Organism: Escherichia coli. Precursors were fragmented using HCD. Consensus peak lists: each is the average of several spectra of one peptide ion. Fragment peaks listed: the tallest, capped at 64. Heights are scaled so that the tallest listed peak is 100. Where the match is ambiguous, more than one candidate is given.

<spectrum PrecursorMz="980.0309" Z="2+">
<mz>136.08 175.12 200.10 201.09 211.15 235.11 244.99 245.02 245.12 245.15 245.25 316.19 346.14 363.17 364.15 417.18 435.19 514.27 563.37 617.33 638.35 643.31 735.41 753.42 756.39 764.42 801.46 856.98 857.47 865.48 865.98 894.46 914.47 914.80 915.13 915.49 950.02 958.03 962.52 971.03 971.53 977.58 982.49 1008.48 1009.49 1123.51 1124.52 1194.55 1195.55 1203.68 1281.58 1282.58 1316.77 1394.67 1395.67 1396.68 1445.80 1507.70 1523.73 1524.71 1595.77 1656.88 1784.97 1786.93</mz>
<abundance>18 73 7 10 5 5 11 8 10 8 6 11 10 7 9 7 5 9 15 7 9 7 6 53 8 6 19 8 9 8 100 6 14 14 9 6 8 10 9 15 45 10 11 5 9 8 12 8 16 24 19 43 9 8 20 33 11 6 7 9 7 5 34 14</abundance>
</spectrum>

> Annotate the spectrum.
175.12 (y1), 563.37 (y4), 977.58 (y8), 1203.68 (y10), 1316.77 (y11), 1445.80 (y12), 801.46 (y13(2+)), 865.98 (y14(2+)), 643.31 (b5), 756.39 (b6), 982.49 (b8), 1784.97 (b15), 856.98 (y14-H2O(2+)), 857.47 (y14-NH3(2+)), 971.03 (parent-H2O(2+)), 971.53 (parent-NH3(2+)), 201.09 (internal AE), 211.15 (internal LP)

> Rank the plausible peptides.
VEERELPELTAEFIKR, 99%